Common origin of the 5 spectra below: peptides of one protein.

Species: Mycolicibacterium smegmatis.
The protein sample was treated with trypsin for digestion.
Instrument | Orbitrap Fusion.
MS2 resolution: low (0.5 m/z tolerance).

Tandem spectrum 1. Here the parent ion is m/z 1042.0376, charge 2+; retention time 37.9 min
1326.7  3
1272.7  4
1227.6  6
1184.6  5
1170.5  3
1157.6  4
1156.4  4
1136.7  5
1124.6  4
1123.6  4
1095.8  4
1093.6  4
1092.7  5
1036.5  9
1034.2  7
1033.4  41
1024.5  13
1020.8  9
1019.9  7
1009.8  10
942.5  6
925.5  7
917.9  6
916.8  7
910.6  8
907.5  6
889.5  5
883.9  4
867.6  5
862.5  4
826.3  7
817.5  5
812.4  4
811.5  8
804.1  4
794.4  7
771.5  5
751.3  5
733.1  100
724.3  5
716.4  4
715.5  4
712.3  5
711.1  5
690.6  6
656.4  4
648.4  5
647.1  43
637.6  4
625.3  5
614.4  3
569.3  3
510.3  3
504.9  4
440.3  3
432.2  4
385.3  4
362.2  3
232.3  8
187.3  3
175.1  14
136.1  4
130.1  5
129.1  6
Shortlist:
#1 YAPTADGDRLIVGGAGHTVGR, probability 99%
Fragment annotation:
- 175.1: y1
- 232.3: y2
- 432.2: y4
- 569.3: y5
- 647.1: y13^2
- 733.1: y15^2
- 794.4: y9-NH3
- 811.5: y9
- 812.4: y9 13C
- 910.6: y10
- 1033.4: precursor-H2O^2
- 1136.7: y12
- 1272.7: b12

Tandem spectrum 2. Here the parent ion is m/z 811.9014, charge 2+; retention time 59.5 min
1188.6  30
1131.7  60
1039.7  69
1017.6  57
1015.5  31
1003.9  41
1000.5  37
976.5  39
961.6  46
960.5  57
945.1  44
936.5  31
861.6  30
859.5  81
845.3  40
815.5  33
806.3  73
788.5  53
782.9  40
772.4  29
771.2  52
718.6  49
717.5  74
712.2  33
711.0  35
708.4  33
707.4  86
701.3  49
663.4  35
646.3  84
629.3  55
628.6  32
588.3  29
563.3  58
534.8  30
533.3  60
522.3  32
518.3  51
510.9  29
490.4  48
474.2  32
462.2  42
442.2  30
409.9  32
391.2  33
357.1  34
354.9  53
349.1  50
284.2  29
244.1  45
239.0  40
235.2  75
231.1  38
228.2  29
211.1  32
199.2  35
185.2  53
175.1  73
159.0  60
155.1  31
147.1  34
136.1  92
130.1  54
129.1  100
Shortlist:
#1 WGM[Oxidation]TNGTAAALALSSR, probability 99%
Fragment annotation:
- 175.1: y1
- 244.1: b2
- 349.1: y3
- 391.2: b3
- 462.2: y4
- 474.2: b4-H2O
- 533.3: y5
- 588.3: b5-H2O
- 646.3: y6
- 717.5: y7
- 788.5: y8
- 859.5: y9
- 960.5: y10
- 1017.6: y11
- 1131.7: y12

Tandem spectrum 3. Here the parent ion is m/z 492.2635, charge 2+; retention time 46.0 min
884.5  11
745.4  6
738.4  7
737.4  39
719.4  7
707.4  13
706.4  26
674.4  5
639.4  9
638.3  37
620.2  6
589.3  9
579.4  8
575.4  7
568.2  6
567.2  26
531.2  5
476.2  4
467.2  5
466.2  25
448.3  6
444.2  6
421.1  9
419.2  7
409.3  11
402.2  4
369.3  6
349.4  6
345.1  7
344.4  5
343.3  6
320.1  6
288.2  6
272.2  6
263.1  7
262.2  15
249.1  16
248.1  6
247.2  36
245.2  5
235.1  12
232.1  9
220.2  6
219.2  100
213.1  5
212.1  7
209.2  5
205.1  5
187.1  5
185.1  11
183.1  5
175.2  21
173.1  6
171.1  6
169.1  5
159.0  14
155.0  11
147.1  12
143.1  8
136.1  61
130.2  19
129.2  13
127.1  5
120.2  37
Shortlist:
#1 VFVATGFDK, probability 99%
Fragment annotation:
- 120.2: imm(F)
- 129.2: y1-H2O
- 130.2: y1-NH3
- 147.1: y1
- 219.2: a2
- 245.2: y2-NH3
- 247.2: b2
- 262.2: y2
- 369.3: y7^2
- 409.3: y3
- 466.2: y4
- 467.2: y4 13C
- 567.2: y5
- 568.2: y5 13C
- 575.4: b6
- 638.3: y6
- 639.4: y6 13C
- 719.4: y7-H2O
- 737.4: y7
- 738.4: y7 13C
- 884.5: y8

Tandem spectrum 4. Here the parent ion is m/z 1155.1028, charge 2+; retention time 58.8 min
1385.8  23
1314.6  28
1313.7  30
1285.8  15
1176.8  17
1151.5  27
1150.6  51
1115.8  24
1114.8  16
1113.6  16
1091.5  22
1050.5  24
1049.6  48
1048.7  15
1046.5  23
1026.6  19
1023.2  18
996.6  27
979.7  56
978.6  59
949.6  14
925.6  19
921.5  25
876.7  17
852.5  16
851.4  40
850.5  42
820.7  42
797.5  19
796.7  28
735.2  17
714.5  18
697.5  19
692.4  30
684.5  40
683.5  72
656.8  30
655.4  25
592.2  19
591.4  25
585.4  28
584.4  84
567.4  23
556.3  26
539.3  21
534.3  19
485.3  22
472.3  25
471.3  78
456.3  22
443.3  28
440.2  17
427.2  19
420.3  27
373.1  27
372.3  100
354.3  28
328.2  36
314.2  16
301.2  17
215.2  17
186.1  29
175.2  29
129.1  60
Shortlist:
#1 AGKDVLVLEAYTAGAGTTGNTTAK, probability 99%
Fragment annotation:
- 129.1: b2
- 301.2: y3-H2O
- 354.3: b4-H2O
- 372.3: b4
- 373.1: b4 13C
- 420.3: y4
- 443.3: a5
- 471.3: b5
- 472.3: b5 13C
- 534.3: y5
- 556.3: a6
- 567.4: b6-NH3
- 584.4: b6
- 585.4: b6 13C
- 591.4: y6
- 655.4: a7
- 683.5: b7
- 684.5: b7 13C
- 692.4: y7
- 796.7: b8
- 850.5: y9
- 921.5: y10
- 925.6: b9
- 978.6: y11
- 996.6: b10
- 1049.6: y12
- 1050.5: y12 13C
- 1150.6: y13
- 1151.5: y13 13C
- 1313.7: y14
- 1314.6: y14 13C

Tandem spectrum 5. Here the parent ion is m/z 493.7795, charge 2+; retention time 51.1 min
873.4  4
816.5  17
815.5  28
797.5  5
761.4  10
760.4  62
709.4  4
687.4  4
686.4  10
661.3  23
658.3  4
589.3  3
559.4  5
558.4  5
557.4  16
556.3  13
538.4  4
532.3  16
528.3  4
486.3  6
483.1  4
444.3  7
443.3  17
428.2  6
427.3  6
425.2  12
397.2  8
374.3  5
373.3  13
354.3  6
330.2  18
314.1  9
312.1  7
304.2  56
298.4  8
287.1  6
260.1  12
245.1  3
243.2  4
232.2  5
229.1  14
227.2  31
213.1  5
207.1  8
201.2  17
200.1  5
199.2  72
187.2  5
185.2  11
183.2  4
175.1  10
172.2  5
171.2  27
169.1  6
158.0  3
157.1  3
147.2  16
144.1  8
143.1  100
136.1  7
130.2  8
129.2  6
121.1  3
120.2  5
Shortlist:
#1 LIVELDER, probability 99%
Fragment annotation:
- 157.1: y1-H2O
- 175.1: y1
- 199.2: a2
- 227.2: b2
- 287.1: y2-NH3
- 298.4: a3
- 304.2: y2
- 427.3: a4
- 532.3: y4
- 661.3: y5
- 760.4: y6
- 761.4: y6 13C
- 873.4: y7

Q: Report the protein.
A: FAD dependent oxidoreductase (MSMEI_0621, I7FWQ6).

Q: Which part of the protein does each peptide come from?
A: AGKDVLVLEAYTAGAGTTGNTTAK (65-88), LIVELDER (202-209), YAPTADGDRLIVGGAGHTVGR (299-319), VFVATGFDK (371-379), WGMTNGTAAALALSSR (380-395).

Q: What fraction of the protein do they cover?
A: Sequence coverage: 78/522 residues, 15%.